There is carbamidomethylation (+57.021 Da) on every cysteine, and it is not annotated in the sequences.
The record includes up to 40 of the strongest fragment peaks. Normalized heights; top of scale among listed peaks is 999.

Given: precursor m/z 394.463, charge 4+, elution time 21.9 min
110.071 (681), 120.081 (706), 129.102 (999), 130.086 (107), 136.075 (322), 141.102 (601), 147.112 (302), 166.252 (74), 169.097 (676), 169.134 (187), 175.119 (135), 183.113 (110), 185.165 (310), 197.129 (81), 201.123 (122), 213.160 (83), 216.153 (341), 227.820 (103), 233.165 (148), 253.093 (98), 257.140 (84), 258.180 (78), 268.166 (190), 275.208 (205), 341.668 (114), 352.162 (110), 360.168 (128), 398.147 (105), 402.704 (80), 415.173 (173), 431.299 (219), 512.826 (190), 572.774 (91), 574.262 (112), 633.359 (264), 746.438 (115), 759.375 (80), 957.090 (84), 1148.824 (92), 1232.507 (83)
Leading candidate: (+26)-AAVYNHFISDGVKK [strong]
Monoisotopic mass: 1573.8253 Da
Explained intensity: 73%
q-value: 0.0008
Species: Bos taurus
Observed mass: 1573.823 Da
Residues the ladder does not order: A1-A2, Y4-H6, S9-D10, G11-V12
Peak annotations:
  147.112 y1
  275.208 y2
  431.299 y4
  216.153 y4²⁺
  633.359 y6
  746.438 y7
  169.097 b2
  268.166 b3
  341.668 b6²⁺
  572.774 b10²⁺
  129.102 y1-H2O
  130.086 y1-NH3
  258.180 y2-NH3
  141.102 a2
  183.113 internal IS-H2O
  201.123 internal IS
  415.173 internal YNH
  110.071 immonium H
  120.081 immonium F
  136.075 immonium Y

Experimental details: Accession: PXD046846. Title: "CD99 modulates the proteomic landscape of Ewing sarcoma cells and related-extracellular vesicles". Origin (species): Homo sapiens. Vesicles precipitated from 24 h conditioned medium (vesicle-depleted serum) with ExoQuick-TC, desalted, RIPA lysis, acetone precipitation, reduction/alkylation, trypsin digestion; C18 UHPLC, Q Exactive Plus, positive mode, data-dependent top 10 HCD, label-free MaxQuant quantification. The sample: strain: TC-71; material: extracellular vesicles from cell culture medium; health: Ewing sarcoma; medium: IMDM with 10% vesicle-depleted fetal bovine serum; time: 24 h conditioning; extract: RIPA lysate, tryptic digest. Protease for the digest: trypsin.